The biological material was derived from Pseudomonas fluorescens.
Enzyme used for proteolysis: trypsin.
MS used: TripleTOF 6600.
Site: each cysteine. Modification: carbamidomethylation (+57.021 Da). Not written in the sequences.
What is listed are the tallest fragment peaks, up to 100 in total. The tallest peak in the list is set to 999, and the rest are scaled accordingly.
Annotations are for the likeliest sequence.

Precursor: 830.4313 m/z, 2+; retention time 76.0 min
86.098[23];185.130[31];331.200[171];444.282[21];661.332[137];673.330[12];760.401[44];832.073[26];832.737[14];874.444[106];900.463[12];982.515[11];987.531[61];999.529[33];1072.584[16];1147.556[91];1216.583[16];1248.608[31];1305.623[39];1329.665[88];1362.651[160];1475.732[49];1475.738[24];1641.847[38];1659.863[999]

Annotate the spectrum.
331.200 is y3 | 444.282 is y4 | 661.332 is y6 | 760.401 is y7 | 874.444 is y8 | 987.531 is y9 | 1147.556 is y10 | 1248.608 is y11 | 1305.623 is y12 | 1362.651 is y13 | 1475.732 is y14 | 185.130 is b2 | 673.330 is b7 | 900.463 is b9 | 999.529 is b10 | 1216.583 is b12 | 1329.665 is b13 | 1659.863 is p | 86.098 is immonium L/I

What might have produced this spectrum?
LALGGTCLNVGCIPSK
Certainty: 99%

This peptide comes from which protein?
Dihydrolipoyl dehydrogenase (lpdG, A0A0D0SBZ2), residues 43 to 58 (other genes whose proteins hold it: 9).

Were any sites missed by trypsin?
Missed sites: 0.

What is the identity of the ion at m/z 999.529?
The ion at m/z 999.529 is b10, corresponding to the first 10 residues (LALGGTCLNV), charge 1+.

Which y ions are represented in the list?
y3, y4, y6, y7, y8, y9, y10, y11, y12, y13 and y14.